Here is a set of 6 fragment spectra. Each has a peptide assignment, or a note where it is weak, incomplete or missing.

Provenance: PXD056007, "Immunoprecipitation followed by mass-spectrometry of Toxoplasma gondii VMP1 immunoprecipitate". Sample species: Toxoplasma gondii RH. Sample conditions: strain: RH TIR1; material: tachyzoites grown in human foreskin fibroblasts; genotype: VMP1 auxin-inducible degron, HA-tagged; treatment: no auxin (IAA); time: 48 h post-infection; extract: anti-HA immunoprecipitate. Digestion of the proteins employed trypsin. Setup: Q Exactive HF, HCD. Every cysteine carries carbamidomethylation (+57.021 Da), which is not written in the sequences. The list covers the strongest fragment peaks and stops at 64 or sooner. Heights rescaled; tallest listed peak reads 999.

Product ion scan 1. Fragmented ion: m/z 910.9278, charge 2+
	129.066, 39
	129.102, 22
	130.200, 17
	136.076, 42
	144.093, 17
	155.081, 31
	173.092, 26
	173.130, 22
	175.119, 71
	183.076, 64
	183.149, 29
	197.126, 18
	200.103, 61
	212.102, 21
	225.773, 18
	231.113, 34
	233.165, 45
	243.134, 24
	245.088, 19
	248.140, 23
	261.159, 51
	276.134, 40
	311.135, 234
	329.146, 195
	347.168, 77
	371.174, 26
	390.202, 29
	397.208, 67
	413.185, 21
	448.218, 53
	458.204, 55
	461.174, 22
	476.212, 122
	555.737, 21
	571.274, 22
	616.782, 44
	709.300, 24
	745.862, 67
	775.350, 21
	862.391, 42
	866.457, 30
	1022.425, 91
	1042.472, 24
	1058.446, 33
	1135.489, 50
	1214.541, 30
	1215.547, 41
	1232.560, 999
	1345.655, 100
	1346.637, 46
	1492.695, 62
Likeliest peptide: EAQFLPICSGLEEGDR
P(correct): 99%
Could also be: none found
Modifications: only the fixed ones
Calculated monoisotopic mass: 1819.8411 Da
Bond coverage: 10 of 15
Fragment matches:
	129.066, 39 = n/a
	129.102, 22 = n/a
	130.200, 17 = n/a
	136.076, 42 = n/a
	144.093, 17 = n/a
	155.081, 31 = n/a
	173.092, 26 = a2
	173.130, 22 = n/a
	175.119, 71 = y1
	183.076, 64 = b2-18
	183.149, 29 = n/a
	197.126, 18 = n/a
	200.103, 61 = int AQ
	212.102, 21 = n/a
	225.773, 18 = n/a
	231.113, 34 = n/a
	233.165, 45 = int FL-28
	243.134, 24 = int LE
	245.088, 19 = n/a
	248.140, 23 = int QF-28
	261.159, 51 = int FL
	276.134, 40 = int QF
	311.135, 234 = b3-18
	329.146, 195 = b3
	347.168, 77 = y3
	371.174, 26 = int PIC
	390.202, 29 = n/a
	397.208, 67 = n/a
	413.185, 21 = n/a
	448.218, 53 = a4
	458.204, 55 = b4-18
	461.174, 22 = n/a
	476.212, 122 = b4
	555.737, 21 = n/a
	571.274, 22 = n/a
	616.782, 44 = y11^2
	709.300, 24 = n/a
	745.862, 67 = n/a
	775.350, 21 = y7
	862.391, 42 = y8
	866.457, 30 = n/a
	1022.425, 91 = y9
	1042.472, 24 = n/a
	1058.446, 33 = n/a
	1135.489, 50 = y10
	1214.541, 30 = y11-18
	1215.547, 41 = y11-17
	1232.560, 999 = y11
	1345.655, 100 = b12
	1346.637, 46 = n/a
	1492.695, 62 = y13

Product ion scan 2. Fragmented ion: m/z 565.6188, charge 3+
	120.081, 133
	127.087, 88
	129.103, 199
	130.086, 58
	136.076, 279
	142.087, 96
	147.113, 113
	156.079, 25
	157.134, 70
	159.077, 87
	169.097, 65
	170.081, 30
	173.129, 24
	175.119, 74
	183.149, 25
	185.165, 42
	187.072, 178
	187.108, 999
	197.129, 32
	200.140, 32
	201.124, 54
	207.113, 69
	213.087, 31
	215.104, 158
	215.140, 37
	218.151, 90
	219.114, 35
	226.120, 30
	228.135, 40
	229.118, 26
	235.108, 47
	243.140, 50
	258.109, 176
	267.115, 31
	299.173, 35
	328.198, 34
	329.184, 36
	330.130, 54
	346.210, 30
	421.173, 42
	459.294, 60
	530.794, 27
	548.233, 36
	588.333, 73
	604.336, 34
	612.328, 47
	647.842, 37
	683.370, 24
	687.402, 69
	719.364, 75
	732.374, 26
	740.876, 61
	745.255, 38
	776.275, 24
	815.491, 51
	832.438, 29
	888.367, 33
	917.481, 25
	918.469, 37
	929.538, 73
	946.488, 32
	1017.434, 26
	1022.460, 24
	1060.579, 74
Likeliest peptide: DVDAAYMNKVELQAK
P(correct): 99%
Could also be: none found
Modifications: none
Calculated monoisotopic mass: 1693.8345 Da
Bond coverage: 13 of 14
Fragment matches:
	120.081, 133 = n/a
	127.087, 88 = n/a
	129.103, 199 = y1-18
	130.086, 58 = y1-17
	136.076, 279 = Imm-Y
	142.087, 96 = n/a
	147.113, 113 = y1
	156.079, 25 = n/a
	157.134, 70 = n/a
	159.077, 87 = int DA-28
	169.097, 65 = n/a
	170.081, 30 = n/a
	173.129, 24 = n/a
	175.119, 74 = n/a
	183.149, 25 = n/a
	185.165, 42 = n/a
	187.072, 178 = int DA
	187.108, 999 = a2
	197.129, 32 = n/a
	200.140, 32 = y2-18
	201.124, 54 = y2-17
	207.113, 69 = int AY-28
	213.087, 31 = n/a
	215.104, 158 = b2
	215.140, 37 = n/a
	218.151, 90 = y2
	219.114, 35 = n/a
	226.120, 30 = n/a
	228.135, 40 = n/a
	229.118, 26 = int VE
	235.108, 47 = int AY
	243.140, 50 = n/a
	258.109, 176 = int DAA
	267.115, 31 = n/a
	299.173, 35 = n/a
	328.198, 34 = y3-18
	329.184, 36 = y3-17
	330.130, 54 = b3
	346.210, 30 = y3
	421.173, 42 = int DAAY
	459.294, 60 = y4
	530.794, 27 = y9^2
	548.233, 36 = n/a
	588.333, 73 = y5
	604.336, 34 = n/a
	612.328, 47 = y10^2
	647.842, 37 = y11^2
	683.370, 24 = y12^2
	687.402, 69 = y6
	719.364, 75 = n/a
	732.374, 26 = y13-17^2
	740.876, 61 = y13^2
	745.255, 38 = n/a
	776.275, 24 = n/a
	815.491, 51 = y7
	832.438, 29 = n/a
	888.367, 33 = n/a
	917.481, 25 = n/a
	918.469, 37 = n/a
	929.538, 73 = y8
	946.488, 32 = n/a
	1017.434, 26 = n/a
	1022.460, 24 = n/a
	1060.579, 74 = y9

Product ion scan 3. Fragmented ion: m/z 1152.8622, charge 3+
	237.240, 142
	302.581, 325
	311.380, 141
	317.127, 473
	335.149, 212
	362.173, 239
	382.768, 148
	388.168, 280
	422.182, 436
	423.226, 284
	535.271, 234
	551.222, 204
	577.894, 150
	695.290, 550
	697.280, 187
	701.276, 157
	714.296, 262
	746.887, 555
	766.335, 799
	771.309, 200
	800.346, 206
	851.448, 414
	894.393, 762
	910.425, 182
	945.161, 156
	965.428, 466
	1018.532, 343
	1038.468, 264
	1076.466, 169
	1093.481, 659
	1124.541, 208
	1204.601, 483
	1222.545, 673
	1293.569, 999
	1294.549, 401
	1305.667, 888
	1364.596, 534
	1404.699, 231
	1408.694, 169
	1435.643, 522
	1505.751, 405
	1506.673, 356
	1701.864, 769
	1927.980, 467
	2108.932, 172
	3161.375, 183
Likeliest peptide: NAMAYYGPAVVNADGEVDIAAAAEQAQACLSCR
P(correct): 99%
Could also be: none found
Modifications: only the fixed ones
Calculated monoisotopic mass: 3455.5544 Da
Bond coverage: 19 of 32
Fragment matches:
	237.240, 142 = n/a
	302.581, 325 = n/a
	311.380, 141 = n/a
	317.127, 473 = b3
	335.149, 212 = y2
	362.173, 239 = n/a
	382.768, 148 = n/a
	388.168, 280 = b4
	422.182, 436 = y3
	423.226, 284 = n/a
	535.271, 234 = y4
	551.222, 204 = b5
	577.894, 150 = n/a
	695.290, 550 = y5
	697.280, 187 = n/a
	701.276, 157 = n/a
	714.296, 262 = b6
	746.887, 555 = n/a
	766.335, 799 = y6
	771.309, 200 = b7
	800.346, 206 = n/a
	851.448, 414 = n/a
	894.393, 762 = y7
	910.425, 182 = n/a
	945.161, 156 = n/a
	965.428, 466 = y8
	1018.532, 343 = n/a
	1038.468, 264 = b10
	1076.466, 169 = y9-17
	1093.481, 659 = y9
	1124.541, 208 = n/a
	1204.601, 483 = n/a
	1222.545, 673 = y10
	1293.569, 999 = y11
	1294.549, 401 = n/a
	1305.667, 888 = n/a
	1364.596, 534 = y12
	1404.699, 231 = n/a
	1408.694, 169 = n/a
	1435.643, 522 = y13
	1505.751, 405 = n/a
	1506.673, 356 = y14
	1701.864, 769 = n/a
	1927.980, 467 = n/a
	2108.932, 172 = n/a
	3161.375, 183 = n/a

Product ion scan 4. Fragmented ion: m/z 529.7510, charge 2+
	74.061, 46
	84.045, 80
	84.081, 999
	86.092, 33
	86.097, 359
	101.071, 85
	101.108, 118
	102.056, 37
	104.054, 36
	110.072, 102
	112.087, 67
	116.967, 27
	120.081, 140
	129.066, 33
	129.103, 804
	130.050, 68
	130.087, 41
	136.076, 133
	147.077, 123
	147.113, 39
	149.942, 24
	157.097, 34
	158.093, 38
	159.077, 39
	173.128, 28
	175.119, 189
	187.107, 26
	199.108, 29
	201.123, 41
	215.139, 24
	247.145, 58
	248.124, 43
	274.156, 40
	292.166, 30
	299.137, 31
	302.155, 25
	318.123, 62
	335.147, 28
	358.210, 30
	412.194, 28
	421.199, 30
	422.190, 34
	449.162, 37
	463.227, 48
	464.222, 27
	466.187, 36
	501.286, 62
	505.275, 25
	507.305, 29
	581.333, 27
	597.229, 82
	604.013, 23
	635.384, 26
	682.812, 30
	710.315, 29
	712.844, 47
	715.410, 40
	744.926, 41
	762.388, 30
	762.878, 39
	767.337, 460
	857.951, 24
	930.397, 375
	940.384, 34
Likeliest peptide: KYGLMMCR
P(correct): 99%
Could also be: none found
Modifications: only the fixed ones
Calculated monoisotopic mass: 1057.4871 Da
Bond coverage: 7 of 7
Fragment matches:
	74.061, 46 = n/a
	84.045, 80 = n/a
	84.081, 999 = Imm-K-17
	86.092, 33 = n/a
	86.097, 359 = Imm-L/I
	101.071, 85 = n/a
	101.108, 118 = a1
	102.056, 37 = n/a
	104.054, 36 = Imm-M
	110.072, 102 = n/a
	112.087, 67 = Imm-R-17
	116.967, 27 = n/a
	120.081, 140 = n/a
	129.066, 33 = n/a
	129.103, 804 = n/a
	130.050, 68 = n/a
	130.087, 41 = n/a
	136.076, 133 = Imm-Y
	147.077, 123 = n/a
	147.113, 39 = n/a
	149.942, 24 = n/a
	157.097, 34 = n/a
	158.093, 38 = y1-17
	159.077, 39 = n/a
	173.128, 28 = n/a
	175.119, 189 = y1
	187.107, 26 = n/a
	199.108, 29 = n/a
	201.123, 41 = n/a
	215.139, 24 = n/a
	247.145, 58 = n/a
	248.124, 43 = n/a
	274.156, 40 = b2-18
	292.166, 30 = b2
	299.137, 31 = n/a
	302.155, 25 = int GLM
	318.123, 62 = y2-17
	335.147, 28 = y2
	358.210, 30 = n/a
	412.194, 28 = n/a
	421.199, 30 = n/a
	422.190, 34 = n/a
	449.162, 37 = y3-17
	463.227, 48 = n/a
	464.222, 27 = n/a
	466.187, 36 = y3
	501.286, 62 = n/a
	505.275, 25 = n/a
	507.305, 29 = n/a
	581.333, 27 = n/a
	597.229, 82 = y4
	604.013, 23 = n/a
	635.384, 26 = n/a
	682.812, 30 = n/a
	710.315, 29 = y5
	712.844, 47 = n/a
	715.410, 40 = n/a
	744.926, 41 = n/a
	762.388, 30 = n/a
	762.878, 39 = n/a
	767.337, 460 = y6
	857.951, 24 = n/a
	930.397, 375 = y7
	940.384, 34 = n/a

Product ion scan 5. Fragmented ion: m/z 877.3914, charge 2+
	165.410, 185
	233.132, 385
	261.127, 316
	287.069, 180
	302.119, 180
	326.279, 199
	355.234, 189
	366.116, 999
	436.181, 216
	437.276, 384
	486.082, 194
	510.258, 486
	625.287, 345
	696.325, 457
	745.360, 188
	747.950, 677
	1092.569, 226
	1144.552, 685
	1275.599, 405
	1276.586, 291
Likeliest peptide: SMM(+15.99)IMTSFIADTFDK
P(correct): 70%
Could also be: SM(+15.99)MIMTSFIADTFDK (confidence 20%)
Fragment matches for the first candidate:
	165.410, 185 = n/a
	233.132, 385 = int M(+15.99)I-28
	261.127, 316 = int M(+15.99)I
	287.069, 180 = n/a
	302.119, 180 = b3-64
	326.279, 199 = n/a
	355.234, 189 = n/a
	366.116, 999 = b3
	436.181, 216 = n/a
	437.276, 384 = n/a
	486.082, 194 = n/a
	510.258, 486 = y4
	625.287, 345 = y5
	696.325, 457 = y6
	745.360, 188 = n/a
	747.950, 677 = n/a
	1092.569, 226 = n/a
	1144.552, 685 = y10
	1275.599, 405 = y11
	1276.586, 291 = n/a

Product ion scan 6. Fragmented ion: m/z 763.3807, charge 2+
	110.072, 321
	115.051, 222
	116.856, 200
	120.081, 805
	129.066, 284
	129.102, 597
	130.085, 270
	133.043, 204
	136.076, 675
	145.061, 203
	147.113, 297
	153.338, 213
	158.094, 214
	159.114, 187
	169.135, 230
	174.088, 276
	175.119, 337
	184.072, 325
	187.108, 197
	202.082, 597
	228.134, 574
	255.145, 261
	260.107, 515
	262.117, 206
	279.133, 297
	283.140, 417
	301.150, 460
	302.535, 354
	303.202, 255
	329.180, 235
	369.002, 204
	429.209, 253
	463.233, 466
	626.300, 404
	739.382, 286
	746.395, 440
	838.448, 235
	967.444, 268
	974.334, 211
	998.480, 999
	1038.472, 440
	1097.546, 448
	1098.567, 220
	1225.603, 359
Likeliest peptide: NSVQVCVLYCGVK
P(correct): 99%
Could also be: none found
Modifications: only the fixed ones
Calculated monoisotopic mass: 1524.7429 Da
Bond coverage: 10 of 12
Fragment matches:
	110.072, 321 = n/a
	115.051, 222 = n/a
	116.856, 200 = n/a
	120.081, 805 = n/a
	129.066, 284 = n/a
	129.102, 597 = y1-18
	130.085, 270 = y1-17
	133.043, 204 = Imm-C(cam)
	136.076, 675 = Imm-Y
	145.061, 203 = n/a
	147.113, 297 = y1
	153.338, 213 = n/a
	158.094, 214 = n/a
	159.114, 187 = int SV-28
	169.135, 230 = n/a
	174.088, 276 = a2
	175.119, 337 = n/a
	184.072, 325 = b2-18
	187.108, 197 = int SV
	202.082, 597 = b2
	228.134, 574 = int VQ
	255.145, 261 = n/a
	260.107, 515 = int VC
	262.117, 206 = n/a
	279.133, 297 = n/a
	283.140, 417 = b3-18
	301.150, 460 = b3
	302.535, 354 = n/a
	303.202, 255 = y3
	329.180, 235 = n/a
	369.002, 204 = n/a
	429.209, 253 = b4
	463.233, 466 = y4
	626.300, 404 = y5
	739.382, 286 = y6
	746.395, 440 = n/a
	838.448, 235 = y7
	967.444, 268 = n/a
	974.334, 211 = n/a
	998.480, 999 = y8
	1038.472, 440 = n/a
	1097.546, 448 = y9
	1098.567, 220 = n/a
	1225.603, 359 = y10